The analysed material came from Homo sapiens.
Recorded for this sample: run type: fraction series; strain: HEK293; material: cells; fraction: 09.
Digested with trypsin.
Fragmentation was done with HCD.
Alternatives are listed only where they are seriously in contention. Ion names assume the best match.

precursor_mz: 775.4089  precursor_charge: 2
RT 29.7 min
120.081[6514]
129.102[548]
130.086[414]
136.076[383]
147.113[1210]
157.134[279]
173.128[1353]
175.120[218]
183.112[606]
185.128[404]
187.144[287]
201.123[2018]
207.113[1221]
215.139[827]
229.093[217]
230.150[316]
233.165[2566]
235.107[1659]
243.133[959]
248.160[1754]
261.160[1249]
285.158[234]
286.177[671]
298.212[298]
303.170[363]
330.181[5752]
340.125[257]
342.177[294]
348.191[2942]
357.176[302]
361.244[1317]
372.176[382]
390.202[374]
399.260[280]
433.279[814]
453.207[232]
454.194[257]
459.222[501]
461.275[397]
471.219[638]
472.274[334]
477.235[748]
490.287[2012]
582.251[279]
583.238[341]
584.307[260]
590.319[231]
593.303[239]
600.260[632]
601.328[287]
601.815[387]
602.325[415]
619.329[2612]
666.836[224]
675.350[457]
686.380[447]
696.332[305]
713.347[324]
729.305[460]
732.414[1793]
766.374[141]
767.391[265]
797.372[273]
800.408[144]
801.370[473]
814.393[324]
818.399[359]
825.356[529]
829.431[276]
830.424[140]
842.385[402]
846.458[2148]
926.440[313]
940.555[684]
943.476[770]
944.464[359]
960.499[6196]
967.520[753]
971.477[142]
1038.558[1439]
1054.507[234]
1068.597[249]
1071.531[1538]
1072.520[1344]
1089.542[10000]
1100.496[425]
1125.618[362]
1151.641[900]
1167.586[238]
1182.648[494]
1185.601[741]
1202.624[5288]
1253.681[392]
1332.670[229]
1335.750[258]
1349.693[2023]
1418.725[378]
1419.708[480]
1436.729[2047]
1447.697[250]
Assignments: 147.113 -> y1 +K, 248.160 -> y2 +T, 361.244 -> y3 +L, 490.287 -> y4 +Q[Deamidated], 619.329 -> y5 +E, 732.414 -> y6 +L, 846.458 -> y7 +N, 960.499 -> y8 +N, 1089.542 -> y9 +E, 1202.624 -> y10 +L, 601.815 -> y10++, 1349.693 -> y11 +F, 675.350 -> y11++, 1436.729 -> y12 +S, 201.123 -> b2 +IS, 348.191 -> b3 +F, 461.275 -> b4 +L, 590.319 -> b5 +E, 818.399 -> b7 +NN, 129.102 -> y1-H2O, 130.086 -> y1-NH3, 230.150 -> y2-H2O, 472.274 -> y4-H2O, 829.431 -> y7-NH3, 943.476 -> y8-NH3, 1071.531 -> y9-H2O, 1072.520 -> y9-NH3, 1185.601 -> y10-NH3, 593.303 -> y10-NH3++, 1332.670 -> y11-NH3, 666.836 -> y11-NH3++, 1418.725 -> y12-H2O, 1419.708 -> y12-NH3, 183.112 -> b2-H2O, 330.181 -> b3-H2O, 801.370 -> b7-NH3, 173.128 -> a2, 433.279 -> a4, 187.144 -> int(LT-CO), 207.113 -> int(SF-CO), 215.139 -> int(LT), 229.093 -> int(NN), 233.165 -> int(FL-CO), 235.107 -> int(SF), 243.133 -> int(LE), 261.160 -> int(FL), 342.177 -> int(NNL), 357.176 -> int(LEN), 372.176 -> int(LEQ[Deamidated]), 390.202 -> int(FLE), 471.219 -> int(LENN), 477.235 -> int(SFLE), 120.081 -> Imm-F
Candidate: ISFLENNLEQ[Deamidated]LTK [0.99]
Chemical formula: C69H112N16O24
Theoretical neutral mass: 1548.8035 Da
Precursor error: -0.2 ppm
Share of listed intensity explained: 82%
Bonds covered: 12 of 12